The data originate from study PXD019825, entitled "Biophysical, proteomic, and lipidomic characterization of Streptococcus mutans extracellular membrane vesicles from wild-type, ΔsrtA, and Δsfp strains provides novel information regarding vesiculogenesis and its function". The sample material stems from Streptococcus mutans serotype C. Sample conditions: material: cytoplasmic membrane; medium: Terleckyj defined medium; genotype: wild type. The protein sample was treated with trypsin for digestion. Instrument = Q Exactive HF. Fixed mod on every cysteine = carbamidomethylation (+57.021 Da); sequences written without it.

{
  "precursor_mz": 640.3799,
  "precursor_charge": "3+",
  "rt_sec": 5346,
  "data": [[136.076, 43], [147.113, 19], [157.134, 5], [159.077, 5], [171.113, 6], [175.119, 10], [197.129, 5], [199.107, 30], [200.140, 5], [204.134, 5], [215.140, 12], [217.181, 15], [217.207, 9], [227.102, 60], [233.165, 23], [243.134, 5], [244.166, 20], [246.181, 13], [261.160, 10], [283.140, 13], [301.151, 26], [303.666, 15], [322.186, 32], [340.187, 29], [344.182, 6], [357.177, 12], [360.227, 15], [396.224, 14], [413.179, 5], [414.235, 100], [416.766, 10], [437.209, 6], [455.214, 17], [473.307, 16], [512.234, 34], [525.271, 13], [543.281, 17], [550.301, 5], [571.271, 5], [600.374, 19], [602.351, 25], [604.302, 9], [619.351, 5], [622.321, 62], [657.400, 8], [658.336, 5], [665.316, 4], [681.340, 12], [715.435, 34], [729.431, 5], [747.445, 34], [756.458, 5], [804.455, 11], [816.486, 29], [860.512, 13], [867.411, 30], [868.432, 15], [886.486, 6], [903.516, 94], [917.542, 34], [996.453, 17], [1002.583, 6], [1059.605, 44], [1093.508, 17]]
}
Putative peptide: KKTELFIGVSTLENLVK
How sure: near certain, 99%
Molecular formula: C88H151N21O26
Precursor mass error: +2.1 ppm
Explained intensity: 34%
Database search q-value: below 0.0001
Order taken from the database: K1-L5, N14-L15
What each peak is:
903.516 → y8
1059.605 → y10
747.445 → b6
715.435 → y6
917.542 → b8
816.486 → y7
602.351 → y5
600.374 → b5
147.113 → y1
473.307 → y4
860.512 → b7
246.181 → y2
357.177 → int(LEN)
171.113 → b3-NH3++
1002.583 → y9
886.486 → y8-NH3
344.182 → int(TEL)
729.431 → b6-H2O